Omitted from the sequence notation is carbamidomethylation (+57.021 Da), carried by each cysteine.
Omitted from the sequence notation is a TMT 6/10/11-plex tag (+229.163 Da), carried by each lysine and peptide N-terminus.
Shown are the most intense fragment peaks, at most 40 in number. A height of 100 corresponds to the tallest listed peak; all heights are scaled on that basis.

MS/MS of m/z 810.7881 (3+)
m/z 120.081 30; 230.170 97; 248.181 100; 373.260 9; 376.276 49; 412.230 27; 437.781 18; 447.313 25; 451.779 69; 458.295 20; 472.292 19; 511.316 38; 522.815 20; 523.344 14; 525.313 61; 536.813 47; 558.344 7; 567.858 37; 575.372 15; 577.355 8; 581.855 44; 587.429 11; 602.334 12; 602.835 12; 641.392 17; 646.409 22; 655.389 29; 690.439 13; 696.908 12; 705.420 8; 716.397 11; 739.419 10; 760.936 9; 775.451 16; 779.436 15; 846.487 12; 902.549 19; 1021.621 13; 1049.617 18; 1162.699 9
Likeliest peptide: KWEFIFM[Oxidation]QAEAQAK
How sure: very strong, 99%
Other candidates: none
Modified residues: oxidation on M7
Molecular formula: C105[13C]12H179N22[15N]3O28S
Calculated monoisotopic mass: 2429.3386 Da
Explained intensity: 54%
Bond coverage: 11 of 13
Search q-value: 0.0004
Protein match: Regulator of G-protein signaling 7 (Rgs7, P49803)
Position in protein: 163-176
Taxon: Rattus norvegicus
Order not fixed by the main ion series: W2-E3, M7-Q8
Matched peaks:
120.081: Imm-F
230.170: whole tag
376.276: y1
447.313: y2
451.779: b3++
525.313: b4++
558.344: y3-NH3
575.372: y3
581.855: b5++
587.429: b1
646.409: y4
655.389: b6++
775.451: y5
846.487: y6
902.549: b3
1021.621: a4
1049.617: b4
1162.699: b5

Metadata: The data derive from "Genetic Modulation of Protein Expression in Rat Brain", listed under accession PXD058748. Organism of origin: Rattus norvegicus. Experimental condition: material: whole brain. The peptides come from proteins digested with trypsin. The spectra come from Orbitrap Fusion, and fragmentation was by HCD.